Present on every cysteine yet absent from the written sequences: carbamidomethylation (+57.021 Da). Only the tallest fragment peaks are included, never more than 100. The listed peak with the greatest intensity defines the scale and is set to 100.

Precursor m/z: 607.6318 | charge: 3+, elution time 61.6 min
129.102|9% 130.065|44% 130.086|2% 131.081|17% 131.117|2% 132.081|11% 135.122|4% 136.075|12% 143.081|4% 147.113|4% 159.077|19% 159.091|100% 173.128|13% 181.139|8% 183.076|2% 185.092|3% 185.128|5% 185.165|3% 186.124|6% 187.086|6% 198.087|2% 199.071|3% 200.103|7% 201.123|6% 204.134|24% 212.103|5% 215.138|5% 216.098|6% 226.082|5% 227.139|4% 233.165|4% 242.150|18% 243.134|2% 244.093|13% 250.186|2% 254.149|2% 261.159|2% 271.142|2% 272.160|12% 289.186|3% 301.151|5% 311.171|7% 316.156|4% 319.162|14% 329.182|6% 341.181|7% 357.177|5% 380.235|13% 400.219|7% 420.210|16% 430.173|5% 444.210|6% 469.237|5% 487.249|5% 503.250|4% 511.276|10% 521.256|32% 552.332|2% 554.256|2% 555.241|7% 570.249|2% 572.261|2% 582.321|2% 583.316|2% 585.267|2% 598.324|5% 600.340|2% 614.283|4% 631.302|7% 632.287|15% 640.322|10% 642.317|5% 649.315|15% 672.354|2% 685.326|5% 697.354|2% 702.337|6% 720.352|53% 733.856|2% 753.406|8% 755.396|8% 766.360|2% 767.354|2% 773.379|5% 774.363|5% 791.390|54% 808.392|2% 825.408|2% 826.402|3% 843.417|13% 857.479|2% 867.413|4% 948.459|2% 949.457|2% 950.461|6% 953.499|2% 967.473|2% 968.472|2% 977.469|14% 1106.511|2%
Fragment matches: 147.113 -> y1 +K, 204.134 -> y2 +G, 319.162 -> y3 +D, 420.210 -> y4 +T, 521.256 -> y5 +T, 649.315 -> y6 +Q, 720.352 -> y7 +A, 791.390 -> y8 +A, 977.469 -> y9 +W, 1106.511 -> y10 +E, 159.077 -> b2 +SA, 272.160 -> b3 +L, 400.219 -> b4 +Q, 487.249 -> b5 +S, 600.340 -> b6 +I, 843.417 -> b8 +NE, 129.102 -> y1-H2O, 130.086 -> y1-NH3, 186.124 -> y2-H2O, 301.151 -> y3-H2O, 503.250 -> y5-H2O, 631.302 -> y6-H2O, 632.287 -> y6-NH3, 316.156 -> y6-H2O++, 702.337 -> y7-H2O, 773.379 -> y8-H2O, 774.363 -> y8-NH3, 766.360 -> y14-NH3++, 254.149 -> b3-H2O, 469.237 -> b5-H2O, 582.321 -> b6-H2O, 697.354 -> b7-NH3, 825.408 -> b8-H2O, 826.402 -> b8-NH3, 131.081 -> a2, 143.081 -> AA internal, 173.128 -> SI-CO internal, 185.128 -> AL internal, 198.087 -> QS-H2O internal, 200.103 -> AQ internal, 201.123 -> SI internal, 216.098 -> QS internal, 226.082 -> NE-H2O internal, 242.150 -> LQ internal, 244.093 -> NE internal, 271.142 -> AAQ internal, 311.171 -> LQS-H2O internal, 329.182 -> LQS internal, 357.177 -> INE internal, 430.173 -> NEW internal, 444.210 -> SINE internal, 159.091 -> immonium W
Likeliest peptide: SALQSINEWAAQTTDGK picked at isotope +1
Posterior probability: 0.90
Modifications: none | Molecular formula: C77H122N22O29 | Theoretical neutral mass: 1818.8748 Da | Protein's organism: Homo sapiens | Observed mass: 1819.874 Da (M+1 peak)

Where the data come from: Derived from Homo sapiens. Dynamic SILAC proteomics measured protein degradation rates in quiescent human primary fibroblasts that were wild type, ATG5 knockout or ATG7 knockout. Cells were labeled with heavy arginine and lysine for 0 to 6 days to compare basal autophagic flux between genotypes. Lysis, acetone precipitation, two-step trypsin digestion; some samples high-pH fractionated; nano-LC (100 cm column, 3 h gradient) on Orbitrap, data-dependent HCD; MaxQuant SILAC (13C6 Arg/Lys) quantification. Sample details: strain: HCA2-hTert; material: primary fibroblasts; genotype: ATG7 knockout; treatment: heavy SILAC labeling (13C6 Arg, 13C6 Lys); time: 4 days of labeling; medium: SILAC MEM with 15% dialyzed FBS; setting: confluent quiescent culture. Cleaved with trypsin. Fragmentation | HCD.